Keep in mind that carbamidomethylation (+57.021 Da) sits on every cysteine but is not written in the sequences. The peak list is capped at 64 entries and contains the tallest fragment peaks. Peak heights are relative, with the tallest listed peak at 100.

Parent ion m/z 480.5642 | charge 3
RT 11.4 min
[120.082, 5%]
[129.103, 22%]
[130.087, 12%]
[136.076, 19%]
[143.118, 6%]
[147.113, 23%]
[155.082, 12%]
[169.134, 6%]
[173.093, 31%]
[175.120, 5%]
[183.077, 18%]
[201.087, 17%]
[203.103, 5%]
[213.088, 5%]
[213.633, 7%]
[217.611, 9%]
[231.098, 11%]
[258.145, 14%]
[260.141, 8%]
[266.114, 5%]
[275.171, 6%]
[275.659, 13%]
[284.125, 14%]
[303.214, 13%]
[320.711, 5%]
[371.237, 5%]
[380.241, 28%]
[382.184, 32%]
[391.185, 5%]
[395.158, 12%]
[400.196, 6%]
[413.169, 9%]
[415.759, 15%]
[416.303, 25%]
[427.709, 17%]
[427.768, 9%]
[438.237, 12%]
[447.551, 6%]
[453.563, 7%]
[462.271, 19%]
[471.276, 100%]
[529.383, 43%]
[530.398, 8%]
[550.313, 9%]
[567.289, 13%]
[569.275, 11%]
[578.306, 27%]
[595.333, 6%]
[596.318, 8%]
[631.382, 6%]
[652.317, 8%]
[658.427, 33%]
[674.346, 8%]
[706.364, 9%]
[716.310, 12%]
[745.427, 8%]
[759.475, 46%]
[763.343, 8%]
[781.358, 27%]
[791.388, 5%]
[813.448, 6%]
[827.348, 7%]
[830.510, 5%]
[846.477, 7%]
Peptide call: ENRPVQM(ox)MYQK
Assignment confidence: probable
Close rivals: ENRPVQMM(ox)YQK [outside chance]
Calculated mass: 1438.6697 Da
Precursor error: +0.7 ppm
Matched intensity: 25%
Backbone bonds with an ion: 7 of 10
Source protein: Leukocyte elastase inhibitor isoform X1 (serpinb1, A0AC58I2K6)
Species: Danio rerio
Stretches of unproven order: E1-R3, P4-V5
Fragment assignments under the best match:
147.113 → y1+
275.171 → y2+
438.237 → y3+
569.275 → y4+
716.310 → y5+
400.196 → b3+
596.318 → b5+
129.103 → y1-H2O+
130.087 → y1-NH3+
258.145 → y2-NH3+
652.317 → y5-CH4SO+
827.348 → y6-NH3+
382.184 → b3-H2O+
578.306 → b5-H2O+
706.364 → b6-H2O+
136.076 → imm Y

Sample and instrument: The sample was obtained from Danio rerio. Recorded for this sample: material: gastrointestinal tract. The proteins underwent trypsin digestion. Note that the data were acquired on Q Exactive HF with HCD fragmentation.